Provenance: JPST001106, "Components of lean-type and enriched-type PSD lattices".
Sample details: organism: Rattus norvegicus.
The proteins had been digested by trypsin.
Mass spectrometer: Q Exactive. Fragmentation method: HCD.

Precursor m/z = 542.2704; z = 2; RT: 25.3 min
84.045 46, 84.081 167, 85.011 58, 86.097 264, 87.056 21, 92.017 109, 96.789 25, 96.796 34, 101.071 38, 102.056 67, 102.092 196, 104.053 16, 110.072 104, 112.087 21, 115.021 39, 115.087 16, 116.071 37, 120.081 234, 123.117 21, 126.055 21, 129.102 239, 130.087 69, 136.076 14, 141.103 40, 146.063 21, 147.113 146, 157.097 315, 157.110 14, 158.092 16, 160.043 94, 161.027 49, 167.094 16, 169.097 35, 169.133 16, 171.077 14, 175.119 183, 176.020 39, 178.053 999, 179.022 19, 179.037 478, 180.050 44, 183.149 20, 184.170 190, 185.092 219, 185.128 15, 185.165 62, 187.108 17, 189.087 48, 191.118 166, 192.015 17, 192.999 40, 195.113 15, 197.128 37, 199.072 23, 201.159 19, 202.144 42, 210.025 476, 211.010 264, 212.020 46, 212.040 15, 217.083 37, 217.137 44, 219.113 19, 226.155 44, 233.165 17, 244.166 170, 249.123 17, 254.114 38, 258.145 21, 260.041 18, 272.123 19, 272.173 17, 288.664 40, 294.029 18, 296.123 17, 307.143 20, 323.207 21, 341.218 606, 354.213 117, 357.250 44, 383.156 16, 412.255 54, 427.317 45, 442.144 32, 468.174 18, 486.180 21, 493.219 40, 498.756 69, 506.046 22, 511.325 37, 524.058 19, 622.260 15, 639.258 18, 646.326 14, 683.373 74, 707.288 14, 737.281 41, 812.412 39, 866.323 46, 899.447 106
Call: SPSEGDVAPPK
Probability correct: 0.99
Modified residues: none
Formula: C46H74N12O18
Mass error: +1.7 ppm
Share of listed intensity explained: 31%
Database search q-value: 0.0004
Neutral mass: 1082.526 Da
Stretches of unproven order: G5-D6
Annotated peaks: {"341.218": "y3", "157.097": "a2", "129.102": "y1-H2O", "185.092": "b2", "244.166": "y2", "84.081": "immonium K-NH3", "147.113": "y1", "899.447": "y9", "683.373": "y7", "130.087": "y1-NH3", "498.756": "y10²⁺", "102.056": "immonium E", "412.255": "y4", "84.045": "immonium E-H2O", "226.155": "y2-H2O", "812.412": "y8", "254.114": "b3-H2O", "511.325": "y5", "486.180": "internal-PSEGD", "323.207": "y3-H2O", "272.123": "b3", "383.156": "b4-H2O"}